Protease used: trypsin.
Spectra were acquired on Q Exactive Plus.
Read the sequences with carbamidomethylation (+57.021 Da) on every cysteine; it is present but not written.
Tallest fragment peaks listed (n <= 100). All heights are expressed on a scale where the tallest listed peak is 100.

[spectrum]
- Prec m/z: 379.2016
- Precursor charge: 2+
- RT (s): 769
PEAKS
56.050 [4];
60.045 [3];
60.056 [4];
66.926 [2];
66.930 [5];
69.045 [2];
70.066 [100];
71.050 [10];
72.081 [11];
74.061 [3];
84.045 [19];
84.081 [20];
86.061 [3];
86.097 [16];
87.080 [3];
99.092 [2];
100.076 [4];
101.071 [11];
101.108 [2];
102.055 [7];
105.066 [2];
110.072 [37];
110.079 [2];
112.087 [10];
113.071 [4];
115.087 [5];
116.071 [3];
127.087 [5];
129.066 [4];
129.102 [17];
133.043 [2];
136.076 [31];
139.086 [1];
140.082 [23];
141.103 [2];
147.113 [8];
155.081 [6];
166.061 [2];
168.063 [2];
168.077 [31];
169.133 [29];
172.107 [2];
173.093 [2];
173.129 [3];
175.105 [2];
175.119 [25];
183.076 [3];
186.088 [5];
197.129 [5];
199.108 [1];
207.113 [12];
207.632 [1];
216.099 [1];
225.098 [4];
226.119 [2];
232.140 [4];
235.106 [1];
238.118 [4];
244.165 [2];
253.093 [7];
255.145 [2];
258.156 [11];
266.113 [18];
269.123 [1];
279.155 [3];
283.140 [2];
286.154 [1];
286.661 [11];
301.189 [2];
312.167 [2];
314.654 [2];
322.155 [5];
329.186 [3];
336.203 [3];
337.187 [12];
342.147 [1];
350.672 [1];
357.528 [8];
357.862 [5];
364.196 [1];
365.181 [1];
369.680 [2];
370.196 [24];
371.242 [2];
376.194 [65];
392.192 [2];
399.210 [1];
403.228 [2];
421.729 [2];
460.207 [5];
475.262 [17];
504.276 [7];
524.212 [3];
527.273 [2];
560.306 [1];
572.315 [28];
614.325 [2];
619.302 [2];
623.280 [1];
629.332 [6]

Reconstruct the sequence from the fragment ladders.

The neutral mass is 756.389 Da for the 2+ precursor at m/z 379.2016.

y series | from C-terminus | start H2O + H+ (19.018):
y1 175.119: +156.101 = R
y2 232.140: +57.021 = G
y4 376.194: +144.054 = perhaps G + S (order unknown)
y5 475.262: +99.068 = V
y6 572.315: +97.053 = P
y7 629.332: +57.017 = G
The whole peptide (MH+) lies 128.06 above the last y ion, matching Q

Here is the b series, read from the N-terminus and starting from a proton (1.007):
b2 186.088: +185.081 = perhaps A + N, or G + Q (order unknown)
b3 283.140: +97.052 = P

So far the sequence reads QGPV[gap 144.054]GR, with masses in place of the unread parts.

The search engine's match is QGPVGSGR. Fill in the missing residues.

144.054 Da is GS, whose residues add up to 144.053.
Total: 756.388 Da calculated, 756.389 Da from the precursor.

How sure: 99%
Peaks accounted for:
imm. S 60.05
imm. P 70.07
imm. V 72.08
imm. Q-17 84.05
a1 101.07
imm. R-17 112.09
GP-28 internal 127.09
GP internal 155.08
b2-18 168.08
PV-28 internal 169.13
y1 175.12
b2 186.09
PV internal 197.13
y2 232.14
a3 255.15
b3-17 266.11
b3 283.14
y6(2+) 286.66
b4-18 364.20
b4-17 365.18
precursor-18(2+) 370.20
y4 376.19
y5 475.26
y6 572.32
y7 629.33